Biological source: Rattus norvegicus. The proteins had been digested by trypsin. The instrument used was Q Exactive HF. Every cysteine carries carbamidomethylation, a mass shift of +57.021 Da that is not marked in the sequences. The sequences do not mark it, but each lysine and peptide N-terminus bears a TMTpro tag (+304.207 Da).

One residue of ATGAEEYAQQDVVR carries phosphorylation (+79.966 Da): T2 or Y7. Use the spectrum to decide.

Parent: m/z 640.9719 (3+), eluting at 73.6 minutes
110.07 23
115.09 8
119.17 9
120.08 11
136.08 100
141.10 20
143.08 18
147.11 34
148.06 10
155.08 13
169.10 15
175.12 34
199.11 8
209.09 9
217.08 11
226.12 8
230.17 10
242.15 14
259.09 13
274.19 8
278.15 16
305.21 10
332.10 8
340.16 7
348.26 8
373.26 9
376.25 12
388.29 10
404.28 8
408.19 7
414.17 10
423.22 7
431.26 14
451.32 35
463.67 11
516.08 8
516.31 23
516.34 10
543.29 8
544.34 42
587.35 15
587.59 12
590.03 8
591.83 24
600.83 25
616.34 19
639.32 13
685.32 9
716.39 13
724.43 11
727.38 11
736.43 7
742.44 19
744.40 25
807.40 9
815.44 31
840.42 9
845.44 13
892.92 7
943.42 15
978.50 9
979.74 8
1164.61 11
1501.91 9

Putting the modification on T2 matches b4 at 685.32, b6 at 943.42 and y8 at 978.50; putting it on Y7 does not. The modification is assigned to T2: AT(ph)GAEEYAQQDVVR.

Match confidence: 0.99
Annotation:
ion	m/z
immonium Y	136.08
y1	175.12
y7	815.44
y6	744.40
b3-98	516.31
y5	616.34
b4-98	587.35
b6	943.42
b6-98	845.44
b5-98	716.39
b1	376.25
y6-17	727.38
intact tag	305.21
y8	978.50
y3	373.26
b4	685.32
a1	348.26
y2	274.19